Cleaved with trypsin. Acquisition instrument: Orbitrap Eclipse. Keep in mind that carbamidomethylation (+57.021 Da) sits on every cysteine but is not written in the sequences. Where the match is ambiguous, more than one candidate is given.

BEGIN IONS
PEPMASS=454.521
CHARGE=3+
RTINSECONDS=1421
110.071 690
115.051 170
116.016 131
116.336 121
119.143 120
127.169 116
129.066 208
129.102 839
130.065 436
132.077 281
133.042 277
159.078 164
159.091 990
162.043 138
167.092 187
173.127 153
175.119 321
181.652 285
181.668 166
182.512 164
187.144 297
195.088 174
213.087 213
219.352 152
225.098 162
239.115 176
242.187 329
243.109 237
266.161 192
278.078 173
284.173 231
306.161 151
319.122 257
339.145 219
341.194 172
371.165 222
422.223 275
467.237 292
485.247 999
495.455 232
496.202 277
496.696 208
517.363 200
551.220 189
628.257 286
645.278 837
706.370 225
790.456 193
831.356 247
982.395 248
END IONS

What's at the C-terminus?
Lysine, i.e. K.

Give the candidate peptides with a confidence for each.
1. NQQCWCGSGHK, 0.99

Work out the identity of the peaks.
{"485.25": "y5", "159.09": "imm. W", "129.10": "y1-H2O", "645.28": "y6", "110.07": "imm. H", "467.24": "y5-H2O", "628.26": "y6-NH3", "133.04": "imm. C(cam)", "496.20": "y8^2+", "831.36": "y7", "243.11": "b2", "284.17": "y2", "371.17": "b3", "266.16": "y2-H2O", "551.22": "y9-H2O^2+", "167.09": "GH-CO internal", "195.09": "GH internal", "341.19": "y3", "225.10": "b2-H2O"}

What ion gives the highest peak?
m/z 485.247 is assigned as y5, that is, the last 5 residues (GSGHK), charge 1+.

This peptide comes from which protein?
Conserved protein (Rv1944c, P95270), residues 169 to 179.

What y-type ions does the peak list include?
y2, y3, y5, y6, y7 and y8.